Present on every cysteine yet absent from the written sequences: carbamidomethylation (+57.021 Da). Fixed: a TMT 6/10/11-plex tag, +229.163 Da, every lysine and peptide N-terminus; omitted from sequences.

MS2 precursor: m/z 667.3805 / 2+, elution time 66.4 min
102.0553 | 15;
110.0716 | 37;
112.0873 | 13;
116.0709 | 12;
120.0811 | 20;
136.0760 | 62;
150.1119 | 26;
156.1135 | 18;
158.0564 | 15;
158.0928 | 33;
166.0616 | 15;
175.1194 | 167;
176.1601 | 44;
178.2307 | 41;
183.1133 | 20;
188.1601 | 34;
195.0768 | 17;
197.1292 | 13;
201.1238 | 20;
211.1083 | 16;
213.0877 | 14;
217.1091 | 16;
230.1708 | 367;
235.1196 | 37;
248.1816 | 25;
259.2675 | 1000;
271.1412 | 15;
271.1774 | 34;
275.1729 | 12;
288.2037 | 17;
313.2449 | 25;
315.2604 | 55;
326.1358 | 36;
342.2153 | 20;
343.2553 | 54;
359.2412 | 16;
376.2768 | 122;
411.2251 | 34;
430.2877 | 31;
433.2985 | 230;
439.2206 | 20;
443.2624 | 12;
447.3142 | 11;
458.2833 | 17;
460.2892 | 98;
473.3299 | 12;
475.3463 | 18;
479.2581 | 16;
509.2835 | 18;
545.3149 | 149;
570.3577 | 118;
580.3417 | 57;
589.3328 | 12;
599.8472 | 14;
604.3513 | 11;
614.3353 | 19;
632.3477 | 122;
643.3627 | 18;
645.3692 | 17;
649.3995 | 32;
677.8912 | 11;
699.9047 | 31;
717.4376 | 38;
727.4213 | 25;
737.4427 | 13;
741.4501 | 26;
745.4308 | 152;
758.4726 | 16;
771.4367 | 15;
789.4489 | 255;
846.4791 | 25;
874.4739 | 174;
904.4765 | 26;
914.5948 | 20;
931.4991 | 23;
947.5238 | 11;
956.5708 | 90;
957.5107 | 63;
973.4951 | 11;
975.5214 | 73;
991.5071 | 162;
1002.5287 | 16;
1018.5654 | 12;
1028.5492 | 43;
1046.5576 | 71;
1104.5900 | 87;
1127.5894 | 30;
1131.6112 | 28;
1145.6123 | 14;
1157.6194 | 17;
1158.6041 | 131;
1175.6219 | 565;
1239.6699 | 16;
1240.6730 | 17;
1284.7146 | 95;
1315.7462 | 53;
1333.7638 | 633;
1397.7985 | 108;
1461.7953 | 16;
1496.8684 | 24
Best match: LSDSLETALR
Posterior probability: 99%
Modified residues: only the fixed ones
Molecular formula: C54[13C]4H101N14[15N]O20
Theoretical neutral mass: 1332.7452 Da
Precursor mass error: +0.9 ppm
Backbone bonds with an ion: 9 of 9
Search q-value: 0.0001
Source protein: UvrABC system protein A (uvrA, O34863)
Residues: 219-228
Stretches of unproven order: none
Fragment assignments: 102.0553: imm. E | 112.0873: imm. R-NH3 | 158.0928: y1-NH3+ | 175.1194: y1+ | 230.1708: whole tag | 271.1774: y2-NH3+ | 288.2037: y2+ | 315.2604: a1+ | 342.2153: y3-NH3+ | 343.2553: b1+ | 359.2412: y3+ | 430.2877: b2+ | 443.2624: y4-NH3+ | 460.2892: y4+ | 545.3149: b3+ | 589.3328: y5+ | 604.3513: a4+ | 614.3353: b4-H2O+ | 632.3477: b4+ | 717.4376: a5+ | 727.4213: b5-H2O+ | 745.4308: b5+ | 771.4367: y7-H2O+ | 789.4489: y7+ | 846.4791: a6+ | 874.4739: b6+ | 904.4765: y8+ | 947.5238: a7+ | 957.5107: b7-H2O+ | 973.4951: y9-H2O+ | 975.5214: b7+ | 991.5071: y9+ | 1018.5654: a8+ | 1028.5492: b8-H2O+ | 1046.5576: b8+ | 1333.7638: precursor+

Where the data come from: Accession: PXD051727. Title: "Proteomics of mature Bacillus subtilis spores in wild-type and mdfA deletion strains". The sample was taken from Bacillus subtilis PY79. Sample conditions: strain: PY79; material: mature spores; extract: high pH reversed-phase peptide fraction; fraction: 3. The peptides come from proteins digested with trypsin. Instrument of acquisition: Orbitrap Fusion.